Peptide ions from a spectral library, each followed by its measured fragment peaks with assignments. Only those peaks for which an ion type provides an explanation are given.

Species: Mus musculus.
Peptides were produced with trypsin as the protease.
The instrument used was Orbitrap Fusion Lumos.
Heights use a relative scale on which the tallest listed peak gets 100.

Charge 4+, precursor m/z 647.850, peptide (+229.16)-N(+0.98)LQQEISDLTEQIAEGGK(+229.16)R
* 101.071;9 "immonium Q"
* 102.055;17 "immonium E"
* 175.119;18 "y1"
* 230.170;45 "intact tag"
* 240.097;11 "internal AEG-H2O"
* 258.108;13 "internal AEG"
* 345.197;30 "b1"
* 458.281;48 "b2"
* 480.294;8 "y7(2+)"
* 544.324;23 "y8(2+)"
* 586.339;46 "b3"
* 608.845;17 "y9(2+)"
* 609.347;18 "y9(2+) isotope"
* 659.369;33 "y10(2+)"
* 659.870;50 "y10(2+) isotope"
* 714.398;25 "b4"
* 715.911;22 "y11(2+)"
* 716.413;28 "y11(2+) isotope"
* 773.425;16 "y12(2+)"
* 816.940;51 "y13(2+)"
* 817.441;100 "y13(2+) isotope"
* 829.476;8 "y6-NH3"
* 843.439;45 "b5"
* 846.500;9 "y6"
* 873.483;12 "y14(2+)"
* 1158.583;9 "b8"
* 1159.583;11 "b8 isotope"
Confidence: 0.99